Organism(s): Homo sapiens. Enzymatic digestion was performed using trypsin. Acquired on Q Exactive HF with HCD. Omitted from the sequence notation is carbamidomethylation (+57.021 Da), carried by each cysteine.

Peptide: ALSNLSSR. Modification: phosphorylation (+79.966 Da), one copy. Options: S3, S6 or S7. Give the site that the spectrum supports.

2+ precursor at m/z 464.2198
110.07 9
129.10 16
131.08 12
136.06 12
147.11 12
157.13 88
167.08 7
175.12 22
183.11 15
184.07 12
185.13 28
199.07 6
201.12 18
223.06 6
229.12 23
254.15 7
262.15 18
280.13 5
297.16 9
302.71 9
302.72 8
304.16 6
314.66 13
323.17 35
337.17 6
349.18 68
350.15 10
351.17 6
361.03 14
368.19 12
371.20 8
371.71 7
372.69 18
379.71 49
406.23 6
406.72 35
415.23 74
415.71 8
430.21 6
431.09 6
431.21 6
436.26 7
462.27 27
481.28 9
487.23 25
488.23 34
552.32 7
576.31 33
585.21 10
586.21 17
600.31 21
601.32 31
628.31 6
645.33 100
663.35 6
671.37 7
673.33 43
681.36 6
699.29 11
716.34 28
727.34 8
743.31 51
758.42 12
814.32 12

The signal assigned to y3 at 349.18, y4 at 462.27 and y5 at 576.31 is compatible with S3 and not with S6. S3 fits y3 at 349.18, y4 at 462.27 and y5 at 576.31; the alternative, S7, fails to. Site assignment: S3 (ALS(ph)NLSSR).

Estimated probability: 0.99
Peak identities:
ion	m/z
y6-98	645.33
a2	157.13
p-98^2	415.23
y3	349.18
y6	743.31
y7-98^2	379.71
y6-98^2	323.17
y5	576.31
b2	185.13
y4	462.27
y1	175.12
int(LS)	201.12
y2	262.15
int(LS-18)	183.11
b4-98	368.19
y7-98	758.42
b5-98	481.28
b3-98	254.15